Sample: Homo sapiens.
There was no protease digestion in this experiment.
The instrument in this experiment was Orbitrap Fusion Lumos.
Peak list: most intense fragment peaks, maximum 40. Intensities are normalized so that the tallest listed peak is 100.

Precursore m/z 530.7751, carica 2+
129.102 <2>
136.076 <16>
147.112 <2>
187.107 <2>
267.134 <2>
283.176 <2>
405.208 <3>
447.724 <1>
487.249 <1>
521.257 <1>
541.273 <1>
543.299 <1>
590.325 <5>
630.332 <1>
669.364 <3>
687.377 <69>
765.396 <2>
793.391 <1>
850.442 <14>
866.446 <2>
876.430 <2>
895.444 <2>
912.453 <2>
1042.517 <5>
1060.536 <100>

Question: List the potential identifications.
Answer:
#1 (pyro)-QVYPGKGGGSK (firm)

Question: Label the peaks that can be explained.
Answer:
y(1)	147.112
y(5)	405.208
y(7)	590.325
y(8)	687.377
y(9)	850.442
y(1)-H2O	129.102
y(8)-H2O	669.364
p	1060.536
internal-PGK	283.176
Y immonium	136.076

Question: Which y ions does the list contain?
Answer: y1, y5, y7, y8 and y9.

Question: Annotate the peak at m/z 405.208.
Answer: Peak at m/z 405.208, assigned y(5): the last 5 residues (GGGSK), charge 1+.

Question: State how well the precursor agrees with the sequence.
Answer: Since the calculated m/z is 530.7747, the error works out to +0.7 ppm.